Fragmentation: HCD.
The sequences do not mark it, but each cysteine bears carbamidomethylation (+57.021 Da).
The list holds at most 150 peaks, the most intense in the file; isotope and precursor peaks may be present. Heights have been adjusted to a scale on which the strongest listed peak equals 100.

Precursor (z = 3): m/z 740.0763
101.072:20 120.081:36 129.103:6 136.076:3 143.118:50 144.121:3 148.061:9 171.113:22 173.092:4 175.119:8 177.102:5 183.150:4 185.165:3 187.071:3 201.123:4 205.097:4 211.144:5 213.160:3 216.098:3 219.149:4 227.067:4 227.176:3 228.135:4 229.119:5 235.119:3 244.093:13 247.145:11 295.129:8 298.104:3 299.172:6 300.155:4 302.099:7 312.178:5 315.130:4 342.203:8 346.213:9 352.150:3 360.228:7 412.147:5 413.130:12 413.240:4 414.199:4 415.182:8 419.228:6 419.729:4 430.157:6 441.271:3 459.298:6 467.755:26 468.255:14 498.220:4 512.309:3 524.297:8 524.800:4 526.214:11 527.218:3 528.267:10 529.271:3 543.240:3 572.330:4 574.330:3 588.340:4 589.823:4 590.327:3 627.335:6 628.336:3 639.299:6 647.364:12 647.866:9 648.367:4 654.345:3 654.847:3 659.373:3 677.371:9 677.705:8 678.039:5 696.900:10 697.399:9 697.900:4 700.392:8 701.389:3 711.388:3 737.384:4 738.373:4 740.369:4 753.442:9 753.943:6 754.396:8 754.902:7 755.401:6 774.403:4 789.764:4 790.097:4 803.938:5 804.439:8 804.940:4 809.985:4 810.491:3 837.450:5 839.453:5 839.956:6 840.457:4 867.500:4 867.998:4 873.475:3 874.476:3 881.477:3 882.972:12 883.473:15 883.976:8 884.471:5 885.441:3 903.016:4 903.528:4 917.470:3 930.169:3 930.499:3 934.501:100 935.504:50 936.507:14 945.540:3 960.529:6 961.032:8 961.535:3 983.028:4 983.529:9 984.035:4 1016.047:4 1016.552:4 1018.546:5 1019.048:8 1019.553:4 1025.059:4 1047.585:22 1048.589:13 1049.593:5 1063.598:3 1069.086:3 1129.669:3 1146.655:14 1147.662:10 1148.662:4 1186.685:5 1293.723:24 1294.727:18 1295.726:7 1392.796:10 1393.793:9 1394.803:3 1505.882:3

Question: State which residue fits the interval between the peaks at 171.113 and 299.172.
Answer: Between the peaks lies a gap of 128.059, matching glutamine (Q), for which the residue mass is 128.059.

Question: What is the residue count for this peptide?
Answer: 19 residues long.

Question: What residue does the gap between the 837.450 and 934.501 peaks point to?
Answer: Subtraction gives 97.051, which matches the residue mass of proline (P) (97.053).

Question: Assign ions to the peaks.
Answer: 175.119 -> y1; 312.178 -> y2; 572.330 -> y4; 700.392 -> y5; 837.450 -> y6; 419.228 -> y6++; 934.501 -> y7; 467.755 -> y7++; 1047.585 -> y8; 524.297 -> y8++; 1146.655 -> y9; 1293.723 -> y10; 647.364 -> y10++; 1392.796 -> y11; 696.900 -> y11++; 1505.882 -> y12; 753.442 -> y12++; 809.985 -> y13++; 867.500 -> y14++; 903.016 -> y15++; 960.529 -> y16++; 171.113 -> b2; 299.172 -> b3; 414.199 -> b4; 917.470 -> y7-NH3; 1016.047 -> y17-NH3++; 143.118 -> a2; 183.150 -> int(IP-CO); 185.165 -> int(LV-CO); 187.071 -> int(DA); 201.123 -> int(DL-CO); 211.144 -> int(IP); 213.160 -> int(LV); 216.098 -> int(QD-CO); 219.149 -> int(VF-CO); 227.176 -> int(LL); 228.135 -> int(VQ); 229.119 -> int(DL); 235.119 -> int(PH); 244.093 -> int(QD); 247.145 -> int(VF); 300.155 -> int(ADL); 302.099 -> int(DAD); 315.130 -> int(QDA); 342.203 -> int(DLL); 346.213 -> int(VFV); 360.228 -> int(LVF); 413.240 -> int(ADLL); 415.182 -> int(DADL); 430.157 -> int(QDAD); 441.271 -> int(DLLV); 459.298 -> int(LVFV); 101.072 -> immonium Q; 120.081 -> immonium F; 144.121 -> a2 13C; 419.729 -> y6++ 13C; 468.255 -> y7++ 13C; 524.800 -> y8++ 13C; 647.866 -> y10++ 13C; 648.367 -> y10++ 13C2; 697.399 -> y11++ 13C; 697.900 -> y11++ 13C2; 701.389 -> y5 13C; 753.943 -> y12++ 13C; 810.491 -> y13++ 13C; 867.998 -> y14++ 13C; 935.504 -> y7 13C; 936.507 -> y7 13C2; 961.032 -> y16++ 13C; 961.535 -> y16++ 13C2; 1016.552 -> y17-NH3++ 13C; 1048.589 -> y8 13C; 1049.593 -> y8 13C2; 1147.662 -> y9 13C; 1148.662 -> y9 13C2; 1294.727 -> y10 13C; 1295.726 -> y10 13C2; 1393.793 -> y11 13C; 1394.803 -> y11 13C2

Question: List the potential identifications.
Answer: AVQDADLLVFVIPHQFIHR
Chance of being right: 0.99

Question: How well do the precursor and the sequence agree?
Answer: Error in ppm: +0.5 (calculated m/z 740.0759).

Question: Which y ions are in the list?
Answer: y1, y2, y4, y5, y6, y7, y8, y9, y10, y11, y12, y13, y14, y15 and y16.

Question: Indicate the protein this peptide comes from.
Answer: Glycerol-3-phosphate dehydrogenase 1-like protein (GPD1L, Q8N335), residues 84 to 102.

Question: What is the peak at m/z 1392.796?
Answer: That's y11 at m/z 1392.796, in other words the last 11 residues (VFVIPHQFIHR), charge 1+.